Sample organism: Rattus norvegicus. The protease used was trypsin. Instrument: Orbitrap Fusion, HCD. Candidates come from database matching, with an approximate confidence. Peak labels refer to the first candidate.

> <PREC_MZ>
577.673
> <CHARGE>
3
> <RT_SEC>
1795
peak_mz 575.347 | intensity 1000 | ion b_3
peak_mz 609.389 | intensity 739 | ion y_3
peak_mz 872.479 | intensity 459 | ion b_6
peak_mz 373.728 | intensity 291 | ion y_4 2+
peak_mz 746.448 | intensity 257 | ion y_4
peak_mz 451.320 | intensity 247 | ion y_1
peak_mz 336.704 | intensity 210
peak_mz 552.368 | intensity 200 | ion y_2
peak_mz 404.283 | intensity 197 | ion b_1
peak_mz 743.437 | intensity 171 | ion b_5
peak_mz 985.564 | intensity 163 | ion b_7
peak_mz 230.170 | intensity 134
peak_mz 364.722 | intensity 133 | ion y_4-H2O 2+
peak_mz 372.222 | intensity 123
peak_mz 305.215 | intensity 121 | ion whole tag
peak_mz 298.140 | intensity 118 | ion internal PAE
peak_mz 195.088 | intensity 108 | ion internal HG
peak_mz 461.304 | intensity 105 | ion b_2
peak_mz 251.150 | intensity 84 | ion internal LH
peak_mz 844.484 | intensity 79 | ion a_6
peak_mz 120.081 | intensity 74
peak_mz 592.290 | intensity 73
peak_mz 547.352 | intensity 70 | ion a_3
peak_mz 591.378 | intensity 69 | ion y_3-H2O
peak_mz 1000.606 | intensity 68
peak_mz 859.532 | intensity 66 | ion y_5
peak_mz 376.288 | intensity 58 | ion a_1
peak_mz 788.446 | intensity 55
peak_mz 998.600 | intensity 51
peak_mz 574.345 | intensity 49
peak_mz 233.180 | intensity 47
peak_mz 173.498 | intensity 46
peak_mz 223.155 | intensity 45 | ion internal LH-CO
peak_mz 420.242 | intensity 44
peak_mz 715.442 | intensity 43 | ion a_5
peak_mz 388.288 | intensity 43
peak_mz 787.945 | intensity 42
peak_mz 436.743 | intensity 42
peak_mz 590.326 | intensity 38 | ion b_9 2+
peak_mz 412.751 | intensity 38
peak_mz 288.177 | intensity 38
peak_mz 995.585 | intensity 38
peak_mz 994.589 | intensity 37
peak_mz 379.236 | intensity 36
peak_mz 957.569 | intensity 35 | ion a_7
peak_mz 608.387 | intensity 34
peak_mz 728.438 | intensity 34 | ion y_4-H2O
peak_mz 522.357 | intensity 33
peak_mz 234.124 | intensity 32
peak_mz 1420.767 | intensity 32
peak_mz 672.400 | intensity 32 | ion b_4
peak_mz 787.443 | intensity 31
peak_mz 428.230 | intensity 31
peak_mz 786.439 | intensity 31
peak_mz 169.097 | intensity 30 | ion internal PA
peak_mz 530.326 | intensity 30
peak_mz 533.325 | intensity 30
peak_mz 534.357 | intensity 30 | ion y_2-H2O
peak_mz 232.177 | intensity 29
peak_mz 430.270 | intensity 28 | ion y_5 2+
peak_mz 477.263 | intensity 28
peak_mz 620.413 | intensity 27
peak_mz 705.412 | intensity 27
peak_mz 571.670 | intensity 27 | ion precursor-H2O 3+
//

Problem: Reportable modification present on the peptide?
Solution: Yes, the peptide has a TMTpro tag on the N-terminus and a TMTpro tag on K11.

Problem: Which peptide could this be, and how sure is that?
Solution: {"[TMTpro]-VGNPAELHGTK[TMTpro]": "firm"}

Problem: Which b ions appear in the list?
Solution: b1, b2, b3, b4, b5, b6, b7 and b9.

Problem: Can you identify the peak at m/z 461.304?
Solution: For m/z 461.304, the assignment is b_2: the first 2 residues (VG), charge 1+.

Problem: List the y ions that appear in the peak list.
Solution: y1, y2, y3, y4 and y5.

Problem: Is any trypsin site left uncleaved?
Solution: No missed cleavages.